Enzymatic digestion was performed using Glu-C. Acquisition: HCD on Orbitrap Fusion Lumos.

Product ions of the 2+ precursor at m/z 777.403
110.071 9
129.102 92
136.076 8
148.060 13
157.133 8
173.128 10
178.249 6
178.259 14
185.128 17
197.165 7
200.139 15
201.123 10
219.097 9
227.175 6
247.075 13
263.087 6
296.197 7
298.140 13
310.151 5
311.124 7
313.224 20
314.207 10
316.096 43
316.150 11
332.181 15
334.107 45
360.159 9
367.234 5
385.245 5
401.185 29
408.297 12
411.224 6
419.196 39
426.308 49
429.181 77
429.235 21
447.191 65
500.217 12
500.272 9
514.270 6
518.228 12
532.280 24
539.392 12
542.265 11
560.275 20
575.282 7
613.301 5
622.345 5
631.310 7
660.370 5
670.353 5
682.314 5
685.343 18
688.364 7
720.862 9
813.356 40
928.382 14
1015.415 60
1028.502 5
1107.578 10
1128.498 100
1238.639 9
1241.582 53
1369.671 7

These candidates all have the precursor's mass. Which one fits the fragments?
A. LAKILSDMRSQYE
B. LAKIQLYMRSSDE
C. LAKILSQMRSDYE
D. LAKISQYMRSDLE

Best fit: A
Count the b and y ions that match: 16 for A, 10 for B, 14 for C and 9 for D.

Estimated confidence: secure
Peak assignments:
136.08	imm Y
148.06	y1
157.13	a2
185.13	b2
296.20	b3-NH3
298.14	int. LSD-H2O
311.12	y2
313.22	b3
314.21	int. ILS
316.10	int. SDM-H2O
316.15	int. LSD
334.11	int. SDM
408.30	b4-H2O
426.31	b4
429.24	int. ILSD
447.19	int. LSDM
539.39	b5
622.35	b11²⁺
682.31	y5
685.34	y11²⁺
720.86	y12²⁺
813.36	y6
928.38	y7
1015.42	y8
1128.50	y9
1241.58	y10
1369.67	y11